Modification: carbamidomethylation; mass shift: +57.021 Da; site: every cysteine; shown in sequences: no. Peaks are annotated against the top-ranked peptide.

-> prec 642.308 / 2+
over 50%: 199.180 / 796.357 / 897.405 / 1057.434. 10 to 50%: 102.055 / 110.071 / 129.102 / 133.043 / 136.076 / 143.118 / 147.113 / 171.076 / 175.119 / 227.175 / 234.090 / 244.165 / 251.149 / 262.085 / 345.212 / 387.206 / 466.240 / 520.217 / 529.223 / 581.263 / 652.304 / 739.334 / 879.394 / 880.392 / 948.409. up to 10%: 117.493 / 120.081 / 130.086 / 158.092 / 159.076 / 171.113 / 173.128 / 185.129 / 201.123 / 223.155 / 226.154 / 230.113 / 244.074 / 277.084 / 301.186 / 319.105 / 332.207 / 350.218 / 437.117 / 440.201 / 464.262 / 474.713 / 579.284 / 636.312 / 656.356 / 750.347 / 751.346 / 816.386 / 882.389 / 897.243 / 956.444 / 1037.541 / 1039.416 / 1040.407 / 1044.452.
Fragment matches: [(1057.434, "y10"), (199.180, "a2"), (796.357, "y8"), (897.405, "y9"), (133.043, "imm. C(cam)"), (466.240, "y4"), (227.175, "b2"), (529.223, "y10(2+)"), (739.334, "y7"), (262.085, "internal CT"), (581.263, "y5"), (520.217, "y10-18(2+)"), (387.206, "b3"), (234.090, "internal CT-28"), (652.304, "y6"), (175.119, "y1"), (879.394, "y9-18"), (440.201, "y9-18(2+)"), (1039.416, "y10-18"), (1040.407, "y10-17"), (120.081, "imm. F"), (159.076, "internal TG"), (158.092, "y1-17"), (319.105, "internal CTG"), (244.074, "internal CT-18")]
Proposed peptides:
1. LICTGSADGSFR, secure
Mods: only the fixed ones | Molecular formula: C53H86N16O19S | Matched intensity: 62% | Backbone bonds with an ion: 8 of 11 | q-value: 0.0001 | Species: Marchantia polymorpha | Precursor neutral mass: 1282.601 Da

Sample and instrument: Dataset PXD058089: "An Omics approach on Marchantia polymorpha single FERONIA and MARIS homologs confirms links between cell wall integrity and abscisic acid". organism=Marchantia polymorpha. Sample conditions: run type: fraction series; material: thallus with rhizoids; pooled conditions: Tak-1, Tak-2, Mpfer-1, Mpmri-1; extract: strong cation exchange fractionation; fraction: SCX fraction 7. Digestion was done with trypsin. The measurements used Q Exactive Plus as the mass spectrometer and HCD for fragmentation.